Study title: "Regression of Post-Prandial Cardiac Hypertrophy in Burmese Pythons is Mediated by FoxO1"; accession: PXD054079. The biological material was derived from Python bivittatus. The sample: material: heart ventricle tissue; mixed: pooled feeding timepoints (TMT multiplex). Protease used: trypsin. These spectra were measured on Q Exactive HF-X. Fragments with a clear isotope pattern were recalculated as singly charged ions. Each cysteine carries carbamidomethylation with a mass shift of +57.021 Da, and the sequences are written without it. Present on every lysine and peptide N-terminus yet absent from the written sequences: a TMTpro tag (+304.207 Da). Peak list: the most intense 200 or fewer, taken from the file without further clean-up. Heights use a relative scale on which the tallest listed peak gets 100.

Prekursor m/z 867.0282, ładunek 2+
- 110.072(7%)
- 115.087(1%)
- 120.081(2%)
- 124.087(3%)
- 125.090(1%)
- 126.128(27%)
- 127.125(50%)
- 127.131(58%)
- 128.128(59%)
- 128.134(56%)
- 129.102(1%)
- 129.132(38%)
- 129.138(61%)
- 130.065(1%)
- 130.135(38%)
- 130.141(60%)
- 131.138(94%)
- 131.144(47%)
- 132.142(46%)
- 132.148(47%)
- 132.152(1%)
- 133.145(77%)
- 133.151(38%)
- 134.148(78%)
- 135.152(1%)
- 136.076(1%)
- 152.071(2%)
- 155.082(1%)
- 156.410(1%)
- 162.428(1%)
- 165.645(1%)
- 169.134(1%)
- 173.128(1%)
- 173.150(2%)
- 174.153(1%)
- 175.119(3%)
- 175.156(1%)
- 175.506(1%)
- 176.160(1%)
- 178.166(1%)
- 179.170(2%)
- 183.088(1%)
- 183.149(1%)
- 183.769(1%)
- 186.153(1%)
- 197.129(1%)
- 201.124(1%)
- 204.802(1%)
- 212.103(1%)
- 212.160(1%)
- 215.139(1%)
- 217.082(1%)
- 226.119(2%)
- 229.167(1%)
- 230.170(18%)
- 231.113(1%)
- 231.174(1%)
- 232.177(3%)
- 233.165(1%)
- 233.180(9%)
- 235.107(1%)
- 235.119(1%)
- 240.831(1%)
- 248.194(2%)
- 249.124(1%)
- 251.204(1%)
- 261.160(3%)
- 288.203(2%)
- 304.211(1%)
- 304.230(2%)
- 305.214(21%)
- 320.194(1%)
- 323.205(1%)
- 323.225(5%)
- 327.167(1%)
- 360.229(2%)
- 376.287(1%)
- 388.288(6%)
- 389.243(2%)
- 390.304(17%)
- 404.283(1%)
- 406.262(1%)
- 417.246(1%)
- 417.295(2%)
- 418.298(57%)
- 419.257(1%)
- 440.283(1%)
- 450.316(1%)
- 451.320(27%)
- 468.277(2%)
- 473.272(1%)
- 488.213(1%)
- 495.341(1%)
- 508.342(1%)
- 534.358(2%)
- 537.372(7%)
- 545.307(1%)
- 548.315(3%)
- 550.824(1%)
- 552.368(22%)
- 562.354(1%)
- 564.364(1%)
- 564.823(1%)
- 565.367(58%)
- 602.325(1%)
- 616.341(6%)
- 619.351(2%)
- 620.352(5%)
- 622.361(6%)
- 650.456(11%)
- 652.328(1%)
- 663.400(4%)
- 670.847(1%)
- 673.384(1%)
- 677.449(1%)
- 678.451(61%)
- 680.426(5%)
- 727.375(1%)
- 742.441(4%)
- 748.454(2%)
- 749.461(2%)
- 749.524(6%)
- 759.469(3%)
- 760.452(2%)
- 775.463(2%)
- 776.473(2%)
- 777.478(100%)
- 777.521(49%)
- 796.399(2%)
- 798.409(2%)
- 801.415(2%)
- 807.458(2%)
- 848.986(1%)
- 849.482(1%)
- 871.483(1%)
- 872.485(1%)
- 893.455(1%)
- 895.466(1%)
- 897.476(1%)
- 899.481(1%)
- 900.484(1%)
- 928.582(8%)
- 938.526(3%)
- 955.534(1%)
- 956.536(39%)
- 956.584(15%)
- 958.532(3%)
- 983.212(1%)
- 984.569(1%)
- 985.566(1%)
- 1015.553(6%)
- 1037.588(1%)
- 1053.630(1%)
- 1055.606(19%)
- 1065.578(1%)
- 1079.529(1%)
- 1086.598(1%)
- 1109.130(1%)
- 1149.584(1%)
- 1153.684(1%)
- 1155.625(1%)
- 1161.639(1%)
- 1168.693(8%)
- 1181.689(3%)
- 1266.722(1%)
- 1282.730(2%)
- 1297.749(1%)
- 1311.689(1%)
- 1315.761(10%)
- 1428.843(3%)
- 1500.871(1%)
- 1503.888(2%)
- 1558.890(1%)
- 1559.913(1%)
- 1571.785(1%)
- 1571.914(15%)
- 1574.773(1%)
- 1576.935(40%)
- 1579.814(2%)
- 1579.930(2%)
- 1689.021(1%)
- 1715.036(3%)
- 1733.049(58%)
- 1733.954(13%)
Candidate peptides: none found